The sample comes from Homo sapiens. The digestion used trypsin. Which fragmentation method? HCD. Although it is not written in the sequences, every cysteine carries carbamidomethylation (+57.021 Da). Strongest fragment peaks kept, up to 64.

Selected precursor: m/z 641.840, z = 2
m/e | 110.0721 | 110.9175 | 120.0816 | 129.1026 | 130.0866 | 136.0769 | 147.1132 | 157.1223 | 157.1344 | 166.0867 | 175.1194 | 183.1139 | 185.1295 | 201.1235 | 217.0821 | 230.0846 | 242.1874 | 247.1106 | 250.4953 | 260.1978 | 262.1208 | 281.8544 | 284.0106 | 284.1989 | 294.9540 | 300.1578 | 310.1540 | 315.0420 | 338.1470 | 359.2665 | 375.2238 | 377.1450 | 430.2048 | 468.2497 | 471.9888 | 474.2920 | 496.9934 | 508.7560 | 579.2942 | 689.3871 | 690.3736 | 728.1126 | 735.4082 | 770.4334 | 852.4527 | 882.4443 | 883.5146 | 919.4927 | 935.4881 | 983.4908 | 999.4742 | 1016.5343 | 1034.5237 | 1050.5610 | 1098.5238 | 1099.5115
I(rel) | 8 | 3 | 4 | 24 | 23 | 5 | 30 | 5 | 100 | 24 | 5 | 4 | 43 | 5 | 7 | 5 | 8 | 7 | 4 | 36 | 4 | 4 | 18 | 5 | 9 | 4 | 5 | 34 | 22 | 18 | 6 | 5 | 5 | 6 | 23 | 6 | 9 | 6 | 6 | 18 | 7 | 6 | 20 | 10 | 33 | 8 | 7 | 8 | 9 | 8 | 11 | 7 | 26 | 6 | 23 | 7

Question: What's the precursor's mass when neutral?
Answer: Using (m/z − 1.00728) × 2, the mass is 1281.665 Da.

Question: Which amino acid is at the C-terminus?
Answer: Residue: lysine (K).

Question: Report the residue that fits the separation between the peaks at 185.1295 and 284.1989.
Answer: Spacing 99.0694 -> valine (V), residue mass 99.0684.

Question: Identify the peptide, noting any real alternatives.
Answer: ALVM(ox)YSNLDLK
Est. probability: 99%
Lower-ranked matches: none in contention

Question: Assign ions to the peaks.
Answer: 147.1132 y1, 260.1978 y2, 375.2238 y3, 689.3871 y6, 852.4527 y7, 999.4742 y8, 185.1295 b2, 284.1989 b3, 129.1026 y1-H2O, 130.0866 y1-NH3, 242.1874 y2-H2O, 935.4881 y8-CH4SO, 157.1344 a2, 247.1106 internal VM(ox), 136.0769 immonium Y

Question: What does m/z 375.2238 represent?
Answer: The ion y3 accounts for m/z 375.2238: the last 3 residues (DLK), charge 1+.

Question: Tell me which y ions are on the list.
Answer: y1, y2, y3, y6, y7 and y8.

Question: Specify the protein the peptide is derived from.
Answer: Pseudouridylate synthase TRUB2, mitochondrial (TRUB2, O95900), residues 175 to 185.